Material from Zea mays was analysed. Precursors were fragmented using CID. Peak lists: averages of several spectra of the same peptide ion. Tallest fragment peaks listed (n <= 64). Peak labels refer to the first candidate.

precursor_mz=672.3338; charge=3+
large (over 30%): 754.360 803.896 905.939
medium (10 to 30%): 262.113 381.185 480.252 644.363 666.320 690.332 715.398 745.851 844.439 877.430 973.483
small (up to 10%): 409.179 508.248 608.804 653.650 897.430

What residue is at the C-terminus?
K, lysine.

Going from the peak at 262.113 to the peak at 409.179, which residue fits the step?
With a residue mass of 147.068, phenylalanine (F) matches the gap of 147.066.

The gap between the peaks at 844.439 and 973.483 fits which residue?
The distance between the peaks is 129.044, which fits the residue mass of glutamate (E), 129.043.

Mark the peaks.
644.363 y6, 715.398 y7, 844.439 y8, 973.483 y9, 608.804 y11^2+, 690.332 y12^2+, 754.360 y13^2+, 803.896 y14^2+, 877.430 y15^2+, 905.939 y16^2+, 262.113 b3, 409.179 b4, 508.248 b5, 745.851 y13-17^2+, 897.430 y16-17^2+, 381.185 a4, 480.252 a5, 666.320 precursor-18^3+

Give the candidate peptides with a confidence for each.
GFGFVQYDKEEAAQNAIK
How sure: very high, 99%

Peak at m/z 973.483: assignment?
At m/z 973.483 the ion is y9, which denotes the last 9 residues (EEAAQNAIK), charge 1+.

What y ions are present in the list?
y6, y7, y8, y9, y11, y12, y13, y14, y15 and y16.